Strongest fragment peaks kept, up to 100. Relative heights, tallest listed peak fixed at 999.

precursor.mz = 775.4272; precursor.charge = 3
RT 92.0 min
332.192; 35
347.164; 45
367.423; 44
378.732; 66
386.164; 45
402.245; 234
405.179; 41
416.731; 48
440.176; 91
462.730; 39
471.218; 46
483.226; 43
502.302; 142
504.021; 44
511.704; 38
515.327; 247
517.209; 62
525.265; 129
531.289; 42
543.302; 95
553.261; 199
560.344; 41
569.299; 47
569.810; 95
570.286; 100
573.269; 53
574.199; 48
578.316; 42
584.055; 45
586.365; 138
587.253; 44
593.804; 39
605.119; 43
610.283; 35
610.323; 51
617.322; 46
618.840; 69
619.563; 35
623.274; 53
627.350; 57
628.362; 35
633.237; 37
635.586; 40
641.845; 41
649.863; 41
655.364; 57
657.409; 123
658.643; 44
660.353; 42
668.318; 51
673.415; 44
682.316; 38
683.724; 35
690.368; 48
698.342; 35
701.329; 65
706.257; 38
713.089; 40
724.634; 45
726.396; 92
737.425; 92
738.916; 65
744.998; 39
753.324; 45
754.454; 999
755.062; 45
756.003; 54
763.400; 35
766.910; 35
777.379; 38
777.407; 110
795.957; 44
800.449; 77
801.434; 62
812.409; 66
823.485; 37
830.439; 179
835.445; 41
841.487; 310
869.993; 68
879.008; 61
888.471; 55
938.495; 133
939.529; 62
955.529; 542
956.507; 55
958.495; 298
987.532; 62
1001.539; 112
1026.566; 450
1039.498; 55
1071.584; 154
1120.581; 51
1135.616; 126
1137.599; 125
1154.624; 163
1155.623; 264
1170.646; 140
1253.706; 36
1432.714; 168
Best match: AIDNGVFIQLVQANSPAALGGLR (secure)
Formula: C103H170N30O31 | Precursor error: -2.2 ppm | Bond coverage: 14 of 22
Marked peaks:
- y4, 402.245
- y5, 515.327
- y6, 586.365
- y7, 657.409
- y8, 754.454
- y9, 841.487
- y10, 955.529
- y11, 1026.566
- y12, 1154.624
- y13 2+, 627.350
- b5, 471.218
- b6, 570.286
- b8, 830.439
- b9, 958.495
- b10, 1071.584
- b11, 1170.646
- y8-NH3, 737.425
- y10-NH3, 938.495
- y12-NH3, 1137.599
- y12-NH3 2+, 569.299
- y13-NH3 2+, 618.840
- y15-H2O 2+, 738.916
- y16-NH3 2+, 795.957
- b6-NH3, 553.261
- internal-DNGV, 386.164
- internal-FIQL, 502.302

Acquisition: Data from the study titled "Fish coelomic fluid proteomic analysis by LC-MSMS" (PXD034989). Enzyme used for proteolysis: trypsin. Measurements were performed with timsTOF Pro as the instrument.